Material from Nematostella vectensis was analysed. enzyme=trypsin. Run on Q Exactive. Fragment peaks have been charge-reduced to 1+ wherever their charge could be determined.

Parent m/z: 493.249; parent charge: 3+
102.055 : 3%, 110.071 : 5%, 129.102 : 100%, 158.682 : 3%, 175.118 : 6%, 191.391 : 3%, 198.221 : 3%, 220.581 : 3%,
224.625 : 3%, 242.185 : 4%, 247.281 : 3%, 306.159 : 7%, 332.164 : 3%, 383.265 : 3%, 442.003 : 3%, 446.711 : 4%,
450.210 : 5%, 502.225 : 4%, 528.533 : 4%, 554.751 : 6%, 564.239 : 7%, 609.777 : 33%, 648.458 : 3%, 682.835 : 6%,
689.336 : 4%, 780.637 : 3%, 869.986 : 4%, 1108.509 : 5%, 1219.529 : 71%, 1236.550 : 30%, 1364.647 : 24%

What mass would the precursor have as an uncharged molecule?
It comes to 1476.725 Da, via (m/z − 1.00728) × 3.

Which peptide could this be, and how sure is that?
LKQSEAEKEEMR - 0.99

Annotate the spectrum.
- 102.055: Imm-E
- 175.118: y(1)
- 242.185: b(2)
- 306.159: y(2)
- 446.711: y(7)++
- 502.225: y(8)-H2O++
- 554.751: y(9)++
- 564.239: y(4)
- 609.777: y(10)-H2O++
- 682.835: y(11)++
- 1108.509: y(9)
- 1219.529: y(10)-NH3
- 1236.550: y(10)
- 1364.647: y(11)

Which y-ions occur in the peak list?
y1, y2, y4, y7, y9, y10 and y11.

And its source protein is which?
FERM domain-containing protein (NEMVEDRAFT_v1g247943, A7SXF9), residues 346 to 357.

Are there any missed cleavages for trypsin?
The peptide has 2, after K2 and K8.

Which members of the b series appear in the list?
b2.